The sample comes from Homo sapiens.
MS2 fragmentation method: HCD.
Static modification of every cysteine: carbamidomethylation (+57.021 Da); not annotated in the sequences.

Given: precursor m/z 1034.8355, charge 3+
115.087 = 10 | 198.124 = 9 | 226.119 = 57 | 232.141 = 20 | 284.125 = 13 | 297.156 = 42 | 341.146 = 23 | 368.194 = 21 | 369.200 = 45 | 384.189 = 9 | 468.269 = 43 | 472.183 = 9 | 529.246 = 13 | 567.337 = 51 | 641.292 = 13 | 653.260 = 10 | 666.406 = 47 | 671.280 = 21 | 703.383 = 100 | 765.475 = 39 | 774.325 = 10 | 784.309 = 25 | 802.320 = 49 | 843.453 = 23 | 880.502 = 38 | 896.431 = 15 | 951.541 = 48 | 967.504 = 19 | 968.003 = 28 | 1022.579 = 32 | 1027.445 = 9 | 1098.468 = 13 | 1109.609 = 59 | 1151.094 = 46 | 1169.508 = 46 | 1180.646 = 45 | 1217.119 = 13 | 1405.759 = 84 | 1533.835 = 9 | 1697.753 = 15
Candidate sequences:
1. PADSGWMPQAAPCLSGAPQASAADVVVVHGR: 0.90
Modifications: only the fixed ones
Calculated mass: 3101.4811 Da
Mass error: +1.1 ppm
Share of listed intensity explained: 67%
Backbone bonds with an ion: 13 of 30
Source protein: 3-ketoacyl-CoA thiolase, peroxisomal (ACAA1, P09110)
Residues: 14-44
Order not fixed by the main ion series: P1-D3, S4-A17, P18-Q19, G30-R31
Annotated peaks: 232.141 y2; 369.200 y3; 468.269 y4; 567.337 y5; 666.406 y6; 765.475 y7; 880.502 y8; 951.541 y9; 1022.579 y10; 1109.609 y11; 1180.646 y12; 1405.759 y14; 703.383 y14^2; 284.125 b3; 1697.753 b17; 198.124 int PQ-CO; 226.119 int PQ; 297.156 int PQA; 368.194 int PQAA; 384.189 int PQAS